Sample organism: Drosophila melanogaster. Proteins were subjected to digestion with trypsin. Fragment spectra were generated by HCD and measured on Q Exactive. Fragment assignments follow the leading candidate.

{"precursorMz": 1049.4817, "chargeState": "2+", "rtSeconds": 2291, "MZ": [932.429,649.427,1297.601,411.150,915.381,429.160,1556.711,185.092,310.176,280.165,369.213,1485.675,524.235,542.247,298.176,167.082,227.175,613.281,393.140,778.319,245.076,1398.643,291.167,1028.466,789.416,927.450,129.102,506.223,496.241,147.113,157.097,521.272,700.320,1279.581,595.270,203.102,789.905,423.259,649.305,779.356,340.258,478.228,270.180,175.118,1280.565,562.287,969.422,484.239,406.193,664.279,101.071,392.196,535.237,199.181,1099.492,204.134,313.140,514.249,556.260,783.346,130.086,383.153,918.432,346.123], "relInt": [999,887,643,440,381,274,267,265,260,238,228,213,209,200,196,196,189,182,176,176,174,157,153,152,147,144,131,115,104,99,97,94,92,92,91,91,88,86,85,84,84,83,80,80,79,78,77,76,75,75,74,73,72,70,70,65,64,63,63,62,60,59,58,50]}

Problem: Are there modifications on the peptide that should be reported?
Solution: No, none to report.

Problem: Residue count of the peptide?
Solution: 20 residues.

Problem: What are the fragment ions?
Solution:
ion	m/z
y(1)	147.11
y(2)	204.13
y(3)	291.17
y(4)	406.19
y(5)	535.24
y(6)	664.28
y(7)	778.32
y(8)	915.38
y(9)	1028.47
y(10)	1099.49
y(12)	1297.60
y(12) 2+	649.31
y(13)	1398.64
y(14)	1485.68
y(15)	1556.71
y(18) 2+	927.45
b(2)	245.08
b(4)	429.16
b(5)	542.25
b(6)	613.28
b(7)	700.32
y(1)-H2O	129.10
y(1)-NH3	130.09
y(12)-H2O	1279.58
y(12)-NH3	1280.57
y(18)-H2O 2+	918.43
b(4)-H2O	411.15
b(5)-H2O	524.24
b(6)-H2O	595.27
b(8)-H2O	783.35
a(5)	514.25
int PS-CO	157.10
int PS-H2O	167.08
int PS	185.09
int PSI-H2O	280.17
int PSI	298.18
int PSIA	369.21

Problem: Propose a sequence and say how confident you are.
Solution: EDPSIASTPTAIHNEEDSGK
Est. probability: 99%

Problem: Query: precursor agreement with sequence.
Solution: The mass error is -0.5 ppm, as the calculated m/z is 1049.4822.

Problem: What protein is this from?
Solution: Transcription elongation factor B polypeptide 3 (EloA, Q9VCP0), residues 82 to 101.

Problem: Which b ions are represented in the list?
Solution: b2, b4, b5, b6 and b7.